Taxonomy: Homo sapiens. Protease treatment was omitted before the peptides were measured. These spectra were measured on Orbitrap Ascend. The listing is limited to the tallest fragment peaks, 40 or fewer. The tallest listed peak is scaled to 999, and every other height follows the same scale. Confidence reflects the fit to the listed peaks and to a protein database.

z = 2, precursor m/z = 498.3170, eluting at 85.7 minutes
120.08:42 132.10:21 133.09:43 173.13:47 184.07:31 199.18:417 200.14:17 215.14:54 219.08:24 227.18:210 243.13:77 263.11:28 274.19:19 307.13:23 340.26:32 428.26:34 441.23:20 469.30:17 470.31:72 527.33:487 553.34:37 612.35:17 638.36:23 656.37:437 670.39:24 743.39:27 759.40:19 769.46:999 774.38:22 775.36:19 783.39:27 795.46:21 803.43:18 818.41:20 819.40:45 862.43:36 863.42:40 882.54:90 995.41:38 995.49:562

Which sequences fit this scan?
LLLEGPVRV [near certain, 99%]

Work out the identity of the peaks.
199.18 [a2], 215.14 [int(LE-CO)], 227.18 [b2], 243.13 [int(LE)], 274.19 [y2], 340.26 [b3], 469.30 [b4], 470.31 [y4], 527.33 [y5], 638.36 [y6-H2O], 656.37 [y6], 769.46 [y7], 882.54 [y8]

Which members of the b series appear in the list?
b2, b3 and b4.

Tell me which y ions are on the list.
y2, y4, y5, y6, y7 and y8.

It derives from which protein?
Pleckstrin homology domain-containing family G member 6 (PLEKHG6, Q3KR16), residues 410 to 418.

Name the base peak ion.
The peak at m/z 769.46 is assigned to y7, which represents the last 7 residues (LEGPVRV), charge 1+.